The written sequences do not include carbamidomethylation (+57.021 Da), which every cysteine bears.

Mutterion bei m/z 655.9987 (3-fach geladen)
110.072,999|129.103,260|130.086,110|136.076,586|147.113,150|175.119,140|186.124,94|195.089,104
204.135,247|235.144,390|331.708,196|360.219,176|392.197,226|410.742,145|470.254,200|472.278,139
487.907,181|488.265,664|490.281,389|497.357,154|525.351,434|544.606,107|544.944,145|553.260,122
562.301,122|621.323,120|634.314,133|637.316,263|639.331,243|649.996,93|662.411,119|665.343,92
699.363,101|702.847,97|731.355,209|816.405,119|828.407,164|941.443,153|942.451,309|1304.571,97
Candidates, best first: {"RALALHGTCTGEHGIGMGK": 0.99}
Molecular formula: C81H136N28O25S2 | Calculated mass: 1964.9673 Da | Matched intensity: 52% | From protein: Probable D-lactate dehydrogenase, mitochondrial (LDHD, Q86WU2) | Protein's organism: Homo sapiens | Measured neutral mass: 1964.974 Da
Annotation: 110.07 (immonium H), 129.10 (y1-H2O), 130.09 (y1-NH3), 147.11 (y1), 186.12 (y2-H2O), 195.09 (int HG), 204.14 (y2), 331.71 (b6++), 360.22 (b7++), 392.20 (y4), 410.74 (b8++), 497.36 (a5), 525.35 (b5), 562.30 (y6), 634.31 (b12++), 650.00 (parent-H2O+++), 662.41 (b6), 699.36 (y7), 702.85 (b13++), 731.36 (b14++), 816.41 (b16++), 828.41 (y8), 1304.57 (y13)

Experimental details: Sample source (organism): Homo sapiens. Sample details: material: liver tissue; method: LC-MS/MS, Q Exactive HF. Peptides were produced with trypsin as the protease. Fragmentation used: HCD.